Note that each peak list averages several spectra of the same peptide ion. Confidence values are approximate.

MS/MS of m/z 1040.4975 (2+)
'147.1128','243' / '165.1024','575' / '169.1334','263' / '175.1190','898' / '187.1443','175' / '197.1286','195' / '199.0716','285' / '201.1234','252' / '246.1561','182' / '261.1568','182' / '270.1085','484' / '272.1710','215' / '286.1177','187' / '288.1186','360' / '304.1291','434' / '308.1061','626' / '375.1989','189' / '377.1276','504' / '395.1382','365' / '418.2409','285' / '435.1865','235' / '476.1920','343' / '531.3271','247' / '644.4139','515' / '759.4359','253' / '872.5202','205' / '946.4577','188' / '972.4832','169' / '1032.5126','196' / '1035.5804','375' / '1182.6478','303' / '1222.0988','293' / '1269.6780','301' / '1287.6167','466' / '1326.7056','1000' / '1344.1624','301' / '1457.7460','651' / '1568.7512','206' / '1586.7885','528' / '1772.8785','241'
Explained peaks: 175.1190 y1 +R, 418.2409 y3 +KD, 531.3271 y4 +I, 644.4139 y5 +I, 759.4359 y6 +D, 872.5202 y7 +L, 1035.5804 y8 +Y, 1182.6478 y9 +F, 1269.6780 y10 +S, 1326.7056 y11 +G, 1457.7460 y12 +M, 1586.7885 y13 +E, 1772.8785 y15 +SV, 308.1061 b2 +FC[Carbamidomethyl], 395.1382 b3 +S, 377.1276 b3-H2O, 476.1920 b4-H2O
Likeliest peptide: FC[Carbamidomethyl]SVEMGSFYLDIIKDR
Confidence in the match: 99%
Not ruled out: none close
Modified residues: carbamidomethylation on C2
Explained intensity: 55%
Protein match: Isoleucine--tRNA ligase (ileS, P00956)
Taxon: Escherichia coli
Stretches of unproven order: F1-C2, K15-D16

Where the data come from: The sample was taken from Escherichia coli. The technique used to fragment the peptides was HCD.